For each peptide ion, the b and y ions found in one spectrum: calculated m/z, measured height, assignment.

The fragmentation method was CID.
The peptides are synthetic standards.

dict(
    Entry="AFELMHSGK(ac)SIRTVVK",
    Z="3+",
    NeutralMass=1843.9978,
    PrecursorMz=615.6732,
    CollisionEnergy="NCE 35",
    ms2=[(813.953, 100.0, "y14²⁺"), (749.432, 62.0, "y13²⁺"), (692.890, 59.0, "y12²⁺"), (849.953, 48.0, "b15²⁺"), (627.370, 46.0, "y11²⁺"), (592.280, 31.0, "b5"), (558.840, 23.0, "y10²⁺"), (800.419, 17.0, "b14²⁺"), (219.113, 12.0, "b2"), (750.885, 12.0, "b13²⁺"), (348.155, 10.0, "b3"), (461.239, 7.0, "b4"), (515.324, 7.0, "y9²⁺"), (729.339, 6.0, "b6"), (816.371, 5.0, "b7"), (887.488, 4.0, "y15²⁺"), (802.515, 3.0, "y7"), (246.181, 2.0, "y2"), (602.398, 2.0, "y5"), (700.361, 2.0, "b12²⁺"), (715.482, 2.0, "y6"), (1116.674, 2.0, "y10"), (446.297, 1.0, "y4"), (486.814, 1.0, "y8²⁺"), (1029.641, 1.0, "y9")]
)

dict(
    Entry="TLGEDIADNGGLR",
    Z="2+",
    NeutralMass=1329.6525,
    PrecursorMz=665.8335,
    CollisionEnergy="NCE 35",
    ms2=[(702.353, 100.0, "y7"), (1116.528, 70.0, "y11"), (631.316, 41.0, "y6"), (930.464, 37.0, "y9"), (815.437, 36.0, "y8"), (516.289, 31.0, "y5"), (558.768, 26.0, "y11²⁺"), (629.314, 24.0, "b6"), (402.246, 11.0, "y4"), (700.351, 9.0, "b7"), (215.139, 8.0, "b2"), (401.203, 8.0, "b4"), (1059.506, 7.0, "y10"), (272.160, 4.0, "b3"), (345.224, 4.0, "y3"), (615.310, 4.0, "y12²⁺"), (929.421, 4.0, "b9"), (1156.548, 4.0, "b12"), (288.203, 2.0, "y2"), (986.443, 2.0, "b10"), (465.736, 1.0, "y9²⁺"), (1043.464, 1.0, "b11")]
)

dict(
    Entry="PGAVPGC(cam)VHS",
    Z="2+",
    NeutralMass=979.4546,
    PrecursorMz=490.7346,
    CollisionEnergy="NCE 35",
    ms2=[(656.282, 100.0, "y6"), (325.187, 39.0, "b4"), (226.119, 24.0, "b3"), (438.213, 16.0, "b9²⁺"), (479.261, 10.0, "b6"), (738.360, 7.0, "b8"), (155.081, 5.0, "b2"), (755.350, 4.0, "y7"), (422.240, 3.0, "b5"), (639.292, 3.0, "b7"), (826.388, 3.0, "y8"), (883.409, 3.0, "y9"), (243.109, 2.0, "y2"), (328.645, 2.0, "y6²⁺"), (442.208, 2.0, "y9²⁺"), (559.229, 2.0, "y5"), (342.177, 1.0, "y3"), (502.208, 1.0, "y4"), (875.419, 1.0, "b9")]
)

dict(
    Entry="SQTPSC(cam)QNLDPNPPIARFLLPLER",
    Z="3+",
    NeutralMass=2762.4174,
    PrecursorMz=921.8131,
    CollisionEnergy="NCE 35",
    ms2=[(816.983, 100.0, "y14²⁺"), (1224.147, 36.0, "y21²⁺"), (711.435, 17.0, "y12²⁺"), (874.496, 12.0, "y15²⁺"), (1131.474, 8.0, "b10"), (1132.104, 8.0, "y19²⁺"), (988.060, 7.0, "y17²⁺"), (1052.089, 4.0, "y18²⁺"), (1114.673, 4.0, "y9"), (514.298, 3.0, "y4"), (557.840, 3.0, "y9²⁺"), (1043.636, 3.0, "y8"), (1125.570, 3.0, "b20²⁺"), (1175.620, 3.0, "y20²⁺"), (627.382, 2.0, "y5"), (903.362, 2.0, "b8"), (1342.569, 2.0, "b12"), (317.146, 1.0, "b3"), (887.535, 1.0, "y7"), (1016.447, 1.0, "b9"), (1632.958, 1.0, "y14")]
)

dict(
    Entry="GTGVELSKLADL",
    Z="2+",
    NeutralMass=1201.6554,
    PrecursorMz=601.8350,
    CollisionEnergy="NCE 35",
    ms2=[(536.288, 100.0, "b11²⁺"), (956.541, 35.3, "b10"), (318.166, 32.9, "y3"), (888.504, 24.7, "y8"), (431.250, 22.4, "y4"), (759.461, 20.0, "y7"), (573.324, 17.7, "y11²⁺"), (646.377, 17.7, "y6"), (772.420, 17.7, "b8"), (557.293, 15.3, "b6"), (247.129, 12.9, "y2"), (559.345, 12.9, "y5"), (885.504, 11.8, "b9"), (1071.568, 9.4, "b11"), (443.256, 7.1, "b9²⁺"), (522.800, 7.1, "y10²⁺"), (315.166, 5.9, "b4"), (444.209, 5.9, "b5"), (478.774, 5.9, "b10²⁺"), (644.325, 4.7, "b7"), (494.290, 2.4, "y9²⁺"), (1044.594, 2.4, "y10")]
)